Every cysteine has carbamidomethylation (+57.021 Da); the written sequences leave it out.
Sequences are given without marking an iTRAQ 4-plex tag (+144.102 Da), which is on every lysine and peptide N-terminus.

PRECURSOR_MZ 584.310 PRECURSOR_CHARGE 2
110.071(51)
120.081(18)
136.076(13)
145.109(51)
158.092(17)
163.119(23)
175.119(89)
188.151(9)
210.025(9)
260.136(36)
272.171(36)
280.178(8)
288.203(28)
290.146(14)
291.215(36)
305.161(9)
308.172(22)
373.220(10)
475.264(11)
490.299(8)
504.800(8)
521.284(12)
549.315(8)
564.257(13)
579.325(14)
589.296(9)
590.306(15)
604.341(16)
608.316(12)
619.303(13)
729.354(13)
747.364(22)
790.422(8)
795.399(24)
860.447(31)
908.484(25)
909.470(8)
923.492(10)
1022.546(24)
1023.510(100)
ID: YLQSIEDR
Confidence in the match: 99%
Other candidates: none found
Formula: C48[13C]3H82N13[15N]O17; Backbone bonds with an ion: 5 of 7; From protein: Succinate dehydrogenase [ubiquinone] iron-sulfur subunit, mitochondrial (Sdhb, Q9CQA3); Protein positions: 172-179
Ions assigned:
136.076 → imm Y
145.109 → whole tag
158.092 → y1-NH3
175.119 → y1
280.178 → a1
290.146 → y2
308.172 → b1
549.315 → b3
619.303 → y5
729.354 → y6-H2O
747.364 → y6
860.447 → y7

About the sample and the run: This sample is of Mus musculus origin. Recorded for this sample: material: sperm; itraq mix: Cmtm4 knockout and wild type. The proteins were cleaved with trypsin. Instrument: Q Exactive.